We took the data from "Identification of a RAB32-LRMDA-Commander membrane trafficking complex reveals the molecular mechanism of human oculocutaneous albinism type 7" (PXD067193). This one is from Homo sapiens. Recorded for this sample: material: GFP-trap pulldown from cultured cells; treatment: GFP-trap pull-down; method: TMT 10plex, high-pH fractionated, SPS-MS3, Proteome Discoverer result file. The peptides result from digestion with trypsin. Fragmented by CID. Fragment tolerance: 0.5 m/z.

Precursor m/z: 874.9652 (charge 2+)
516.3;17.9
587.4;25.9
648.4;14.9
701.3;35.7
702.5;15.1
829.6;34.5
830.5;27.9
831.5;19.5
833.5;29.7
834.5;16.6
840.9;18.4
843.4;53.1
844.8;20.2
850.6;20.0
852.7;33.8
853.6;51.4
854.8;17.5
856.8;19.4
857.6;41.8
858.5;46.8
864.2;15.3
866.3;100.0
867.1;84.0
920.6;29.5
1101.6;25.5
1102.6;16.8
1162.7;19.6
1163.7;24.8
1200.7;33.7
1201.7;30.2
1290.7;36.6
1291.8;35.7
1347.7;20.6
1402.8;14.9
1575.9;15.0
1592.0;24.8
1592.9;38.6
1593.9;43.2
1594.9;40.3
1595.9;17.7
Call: (tmt)-TQGANQSGQVFGLGR
How sure: very strong
Elemental formula: C71[13C]4H122N23[15N]O24
Theoretical neutral mass: 1747.9168 Da
Precursor error: -0.6 ppm
Share of listed intensity explained: 44%
Backbone bonds with an ion: 9 of 14
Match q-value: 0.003
Protein match: Calponin-2 (CNN2, Q99439)
Residues: 252-266
Peptide ends: one end was not made by the enzyme
What each peak is:
b3	516.3
b4	587.4
y6	648.4
b5	701.3
b5 isotope	702.5
b6	829.6
y8	833.5
y8 isotope	834.5
precursor-H2O++	866.3
y9	920.6
b9	1101.6
b9 isotope	1102.6
y11	1162.7
b10	1200.7
b10 isotope	1201.7
y13	1290.7
y13 isotope	1291.8
b11	1347.7